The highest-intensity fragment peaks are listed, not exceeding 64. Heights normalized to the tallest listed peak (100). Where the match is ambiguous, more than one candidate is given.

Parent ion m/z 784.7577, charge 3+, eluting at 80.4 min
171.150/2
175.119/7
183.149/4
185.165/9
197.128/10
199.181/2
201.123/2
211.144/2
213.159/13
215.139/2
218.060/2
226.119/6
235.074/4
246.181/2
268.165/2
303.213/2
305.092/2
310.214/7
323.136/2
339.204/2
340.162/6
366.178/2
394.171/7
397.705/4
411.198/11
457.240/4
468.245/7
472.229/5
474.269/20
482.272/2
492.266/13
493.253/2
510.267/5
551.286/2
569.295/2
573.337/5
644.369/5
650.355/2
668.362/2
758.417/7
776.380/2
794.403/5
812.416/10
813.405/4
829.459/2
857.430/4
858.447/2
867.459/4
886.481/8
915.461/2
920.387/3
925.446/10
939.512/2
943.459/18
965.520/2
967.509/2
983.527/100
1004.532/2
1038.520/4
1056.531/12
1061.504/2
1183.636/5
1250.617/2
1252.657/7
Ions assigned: y1 175.119; y4 474.269; y5 573.337; y6 644.369; y7 758.417; y8 829.459; y9 886.481; y10 983.527; y10 2+ 492.266; y12 1183.636; b2 211.144; b3 268.165; b4 339.204; b5 468.245; b6 569.295; b7 668.362; b9 812.416; b10 943.459; b11 1056.531; y4-NH3 457.240; y10-H2O 965.520; b6-H2O 551.286; b7-H2O 650.355; b9-H2O 794.403; b10-H2O 925.446; b11-H2O 1038.520; b13-H2O 1252.657; a2 183.149; a10 915.461; int VP 197.128; int TV 201.123; int LT 215.139; int PGA 226.119; int PGAN 340.162; int PGANA 411.198; int PGANAV 510.267
Leading candidate: PLGAETVSGMILTVPGANAVPTTR
P(correct): 99%
Mods: none; Calculated monoisotopic mass: 2351.2519 Da; Share of listed intensity explained: 76%; Bond coverage: 18 of 23; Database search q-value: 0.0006; Source protein: Uncharacterized protein (DPMN_108715, A0A9D4K9F4); Location: 84-107; Taxon: Dreissena polymorpha; Neutral mass: 2351.251 Da; Termini: one end was not made by the enzyme; Residues whose order the peaks leave open: P1-L2, S8-G9, T13-V14, P21-T23

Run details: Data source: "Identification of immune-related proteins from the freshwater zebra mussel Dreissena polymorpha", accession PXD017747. Species: Dreissena polymorpha. The proteins underwent trypsin digestion. The mass spectrometer was Q Exactive HF.